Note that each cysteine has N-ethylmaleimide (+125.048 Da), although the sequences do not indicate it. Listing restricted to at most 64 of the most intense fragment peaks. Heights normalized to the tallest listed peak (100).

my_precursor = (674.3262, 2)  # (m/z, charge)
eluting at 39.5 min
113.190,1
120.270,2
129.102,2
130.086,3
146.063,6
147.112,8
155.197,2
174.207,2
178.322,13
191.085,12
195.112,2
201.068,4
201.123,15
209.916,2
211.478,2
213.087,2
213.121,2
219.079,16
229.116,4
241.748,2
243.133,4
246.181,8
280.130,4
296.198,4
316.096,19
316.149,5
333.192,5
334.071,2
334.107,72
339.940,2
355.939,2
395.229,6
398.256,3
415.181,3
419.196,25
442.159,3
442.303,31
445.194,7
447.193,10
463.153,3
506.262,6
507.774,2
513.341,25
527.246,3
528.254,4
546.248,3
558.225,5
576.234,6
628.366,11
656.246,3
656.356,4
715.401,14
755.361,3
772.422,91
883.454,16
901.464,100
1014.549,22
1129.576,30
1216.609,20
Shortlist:
* MSDIEGSDAPVVK: almost certain, 99%
Modified residues: none | Monoisotopic mass: 1346.6388 Da | Cleavages seen: 11 of 12 | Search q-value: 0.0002 | Measured neutral mass: 1346.638 Da | Stretches of unproven order: P10-V11
Fragment assignments: y1 (147.11) | y2 (246.18) | y4 (442.30) | y5 (513.34) | y6 (628.37) | y7 (715.40) | y8 (772.42) | y9 (901.46) | y10 (1014.55) | y10 2+ (507.77) | y11 (1129.58) | y12 (1216.61) | b2 (219.08) | b3 (334.11) | b4 (447.19) | b5 (576.23) | y1-H2O (129.10) | y1-NH3 (130.09) | y9-H2O (883.45) | b2-H2O (201.07) | b3-H2O (316.10) | b5-H2O (558.23) | a2 (191.09) | a4 (419.20) | internal IE (243.13) | internal PVV (296.20) | internal SDI (316.15) | internal DIEG (415.18) | internal SDIE (445.19)

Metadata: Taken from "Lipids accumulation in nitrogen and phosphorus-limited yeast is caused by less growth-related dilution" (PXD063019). Organisms in this study: Yarrowia lipolytica and Rhodotorula toruloides. Digestion enzyme: trypsin. The spectra were recorded with HCD fragmentation.